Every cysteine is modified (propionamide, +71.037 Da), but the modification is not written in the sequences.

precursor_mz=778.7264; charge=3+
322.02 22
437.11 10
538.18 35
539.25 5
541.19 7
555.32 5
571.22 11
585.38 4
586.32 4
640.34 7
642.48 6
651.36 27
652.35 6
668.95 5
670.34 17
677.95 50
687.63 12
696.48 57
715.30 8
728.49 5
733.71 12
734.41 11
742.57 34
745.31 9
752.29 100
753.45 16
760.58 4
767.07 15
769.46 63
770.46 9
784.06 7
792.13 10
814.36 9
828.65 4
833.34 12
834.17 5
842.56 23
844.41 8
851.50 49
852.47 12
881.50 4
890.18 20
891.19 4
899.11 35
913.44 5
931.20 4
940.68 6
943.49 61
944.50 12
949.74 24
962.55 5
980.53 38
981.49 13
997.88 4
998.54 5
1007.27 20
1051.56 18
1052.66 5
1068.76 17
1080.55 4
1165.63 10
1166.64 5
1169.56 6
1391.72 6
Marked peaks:
437.11 → y3 +DFR
538.18 → y4 +T
651.36 → y5 +L
752.29 → y6 +T
851.50 → y7 +V
980.53 → y8 +E
1051.56 → y9 +A
1165.63 → y10 +N
1391.72 → y12 +PE
696.48 → y12^2
1068.76 → y18^2
555.32 → b5
670.34 → b6 +D
769.46 → b7 +V
943.49 → b8 +C
1169.56 → b10 +PE
585.38 → b10^2
677.95 → b12^2 +NA
742.57 → b13^2 +E
792.13 → b14^2 +V
842.56 → b15^2 +T
899.11 → b16^2 +L
949.74 → b17^2 +T
1007.27 → b18^2 +D
1080.55 → b19^2 +F
734.41 → y6-H2O
962.55 → y8-H2O
881.50 → y15-H2O^2
940.68 → b17-H2O^2
890.18 → b16-H2O^2 or y15^2
539.25 → y4+i
753.45 → y6+i
770.46 → b7+i
852.47 → y7+i
944.50 → b8+i
981.49 → y8+i
1052.66 → y9+i
1166.64 → y10+i
First choice: VVDKIDVCPENAEVTLTDFR
Probability: 0.99
Modifications: only the fixed ones
Error: +0.0 ppm
Backbone bonds with an ion: 15 of 19
Organism: Homo sapiens
Precursor neutral mass: 2333.157 Da

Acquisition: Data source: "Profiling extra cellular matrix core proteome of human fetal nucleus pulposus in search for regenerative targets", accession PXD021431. The sample was prepared from Homo sapiens. Sample conditions: material: nucleus pulposus tissue; extract: total protein (RIPA and 2% SDS), SDS-PAGE pre-fractionated. Proteolysis: trypsin. The peptide ions were fragmented by CID; the mass spectrometer was LTQ Orbitrap Velos. Fragment m/z values are accurate only to about 0.5.